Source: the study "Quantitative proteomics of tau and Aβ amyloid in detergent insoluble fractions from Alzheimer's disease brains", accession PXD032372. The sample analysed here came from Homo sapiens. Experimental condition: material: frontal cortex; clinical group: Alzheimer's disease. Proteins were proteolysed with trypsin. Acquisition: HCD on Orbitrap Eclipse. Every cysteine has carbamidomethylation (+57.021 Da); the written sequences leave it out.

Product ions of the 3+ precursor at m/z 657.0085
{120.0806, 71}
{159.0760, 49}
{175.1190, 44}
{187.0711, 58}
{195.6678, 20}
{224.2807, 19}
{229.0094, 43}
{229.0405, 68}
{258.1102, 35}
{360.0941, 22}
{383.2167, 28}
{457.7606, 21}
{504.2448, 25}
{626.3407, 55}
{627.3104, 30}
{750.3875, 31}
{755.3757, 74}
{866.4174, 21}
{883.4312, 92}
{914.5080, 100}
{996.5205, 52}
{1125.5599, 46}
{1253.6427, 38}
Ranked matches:
1. GELGIFVQEIQEGSVAHR (very strong, 99%)
Modified residues: none
Formula: C86H137N25O28
Calculated monoisotopic mass: 1968.0065 Da
Precursor mass error: -1.4 ppm
Share of listed intensity explained: 72%
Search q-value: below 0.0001
Protein: Multiple PDZ domain protein (MPDZ, O75970)
Protein positions: 161-178
Species: Homo sapiens
Order not shown by the fragments: G1-E2, L3-I5, F6-V7, G13-V15, A16-H17
Matched peaks: 883.4312: y8; 755.3757: y7; 120.0806: Imm-F; 187.0711: b2; 626.3407: y6; 996.5205: y9; 159.0760: a2; 1125.5599: y10; 175.1190: y1; 1253.6427: y11; 258.1102: internal QE; 750.3875: y13^2+; 627.3104: y11^2+; 383.2167: y3; 504.2448: internal FVQE; 866.4174: y8-NH3